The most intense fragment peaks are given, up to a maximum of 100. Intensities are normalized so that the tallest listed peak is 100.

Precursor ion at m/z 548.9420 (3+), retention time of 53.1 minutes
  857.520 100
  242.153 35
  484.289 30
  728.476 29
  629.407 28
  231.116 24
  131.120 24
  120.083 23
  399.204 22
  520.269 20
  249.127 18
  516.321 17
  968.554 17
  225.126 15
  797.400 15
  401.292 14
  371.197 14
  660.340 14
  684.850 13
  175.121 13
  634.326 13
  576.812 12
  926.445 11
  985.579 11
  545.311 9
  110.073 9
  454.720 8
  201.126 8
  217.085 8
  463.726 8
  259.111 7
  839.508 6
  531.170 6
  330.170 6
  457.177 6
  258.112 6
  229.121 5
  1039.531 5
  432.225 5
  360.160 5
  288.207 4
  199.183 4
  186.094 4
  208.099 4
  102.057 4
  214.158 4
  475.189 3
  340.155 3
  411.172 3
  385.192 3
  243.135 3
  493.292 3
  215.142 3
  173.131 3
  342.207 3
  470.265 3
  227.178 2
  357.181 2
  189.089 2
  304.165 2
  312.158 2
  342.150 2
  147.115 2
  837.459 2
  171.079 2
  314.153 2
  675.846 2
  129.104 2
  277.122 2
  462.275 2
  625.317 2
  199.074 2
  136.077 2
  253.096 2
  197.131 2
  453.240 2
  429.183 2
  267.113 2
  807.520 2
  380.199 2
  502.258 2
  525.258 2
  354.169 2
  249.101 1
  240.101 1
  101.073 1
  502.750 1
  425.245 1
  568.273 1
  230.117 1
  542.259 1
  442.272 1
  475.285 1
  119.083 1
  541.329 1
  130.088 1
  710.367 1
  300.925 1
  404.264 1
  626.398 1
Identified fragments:
* 175.121 = y1
* 304.165 = y2
* 432.225 = y3
* 545.311 = y4
* 660.340 = y5
* 797.400 = y6
* 399.204 = y6²⁺
* 926.445 = y7
* 463.726 = y7²⁺
* 1039.531 = y8
* 520.269 = y8²⁺
* 576.812 = y9²⁺
* 634.326 = y10²⁺
* 684.850 = y11²⁺
* 277.122 = b2
* 454.720 = y7-H2O²⁺
* 625.317 = y10-H2O²⁺
* 675.846 = y11-H2O²⁺
* 259.111 = b2-H2O
* 360.160 = b3-H2O
* 475.189 = b4-H2O
* 102.057 = a1
* 249.127 = a2
* 312.158 = TDI-H2O internal
* 330.170 = TDI internal
* 342.207 = DIL internal
* 357.181 = DLQ internal
* 380.199 = LEH internal
* 101.073 = Imm-Q
* 110.073 = Imm-H
* 120.083 = Imm-F
Peptide call: EFTDILEHDLQER, 99%
Theoretical neutral mass: 1643.7791 Da
Cleavages seen: 11 of 12
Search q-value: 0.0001
Protein match: FAD-dependent oxidoreductase (RAK27_07505, A0AAW9JV79)
Protein positions: 190-202
Precursor neutral mass: 1643.804 Da
Residues the ladder does not order: E1-F2
Probably mixed in: IQEVLDIIR, 2+, precursor 549.84. Ions: b2 242.153, y2 288.207, b3 371.197, y3 401.292, b4 470.265, y4 516.321, y5 629.407, y6 728.476, y7 857.520, y8 985.579

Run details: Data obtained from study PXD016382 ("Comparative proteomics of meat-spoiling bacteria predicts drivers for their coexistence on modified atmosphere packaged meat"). Sample details: material: bacterial cells; medium: meat simulation medium; time: exponential growth phase. Digestion enzyme: trypsin. The measurements used Q Exactive HF-X as the mass spectrometer and HCD for fragmentation.